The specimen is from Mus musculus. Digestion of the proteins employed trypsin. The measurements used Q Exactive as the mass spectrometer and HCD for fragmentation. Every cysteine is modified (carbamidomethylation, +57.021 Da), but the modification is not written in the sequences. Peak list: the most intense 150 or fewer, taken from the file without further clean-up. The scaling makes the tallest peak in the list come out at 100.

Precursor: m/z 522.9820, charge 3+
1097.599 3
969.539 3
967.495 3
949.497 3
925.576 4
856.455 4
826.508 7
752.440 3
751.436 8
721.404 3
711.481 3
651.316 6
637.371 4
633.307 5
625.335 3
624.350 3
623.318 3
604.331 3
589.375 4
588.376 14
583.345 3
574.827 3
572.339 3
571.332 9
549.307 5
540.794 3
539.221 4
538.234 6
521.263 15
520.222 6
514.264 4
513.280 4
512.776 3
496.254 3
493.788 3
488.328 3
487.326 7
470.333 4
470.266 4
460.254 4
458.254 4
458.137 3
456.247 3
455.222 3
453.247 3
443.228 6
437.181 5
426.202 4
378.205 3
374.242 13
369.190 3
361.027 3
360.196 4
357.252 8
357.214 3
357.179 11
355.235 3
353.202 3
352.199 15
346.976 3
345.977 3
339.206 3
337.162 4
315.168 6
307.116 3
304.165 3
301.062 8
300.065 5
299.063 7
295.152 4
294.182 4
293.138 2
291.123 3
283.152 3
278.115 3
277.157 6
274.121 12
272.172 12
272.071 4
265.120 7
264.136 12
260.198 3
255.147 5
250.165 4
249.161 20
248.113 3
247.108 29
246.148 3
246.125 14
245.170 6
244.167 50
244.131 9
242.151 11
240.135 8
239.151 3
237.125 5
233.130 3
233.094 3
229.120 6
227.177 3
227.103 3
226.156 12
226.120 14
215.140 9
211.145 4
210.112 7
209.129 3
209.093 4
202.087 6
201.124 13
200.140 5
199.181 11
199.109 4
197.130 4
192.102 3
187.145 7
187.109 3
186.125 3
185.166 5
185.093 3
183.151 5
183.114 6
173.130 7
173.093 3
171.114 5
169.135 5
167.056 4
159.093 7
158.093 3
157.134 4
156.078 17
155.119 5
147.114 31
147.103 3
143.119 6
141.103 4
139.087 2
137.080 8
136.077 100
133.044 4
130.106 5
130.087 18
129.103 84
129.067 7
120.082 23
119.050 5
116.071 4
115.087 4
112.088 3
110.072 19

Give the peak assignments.
147.114 (y1), 244.167 (y2), 357.252 (y3), 470.333 (y4), 711.481 (y6), 826.508 (y7), 925.576 (y8), 200.140 (b2), 315.168 (b3), 443.228 (b4), 856.455 (b8), 969.539 (b9), 1097.599 (b10), 549.307 (b10++), 129.103 (y1-H2O), 130.087 (y1-NH3), 226.156 (y2-H2O), 183.114 (b2-NH3), 426.202 (b4-NH3), 277.157 (b5-H2O++), 624.350 (b6-H2O), 625.335 (b6-NH3), 540.794 (b10-NH3++), 130.106 (y1-H2O isotope), 245.170 (y2 isotope)

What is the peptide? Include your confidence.
KADQKAVDLQILPK (prob. 98%)

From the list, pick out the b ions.
b2, b3, b4, b8, b9 and b10.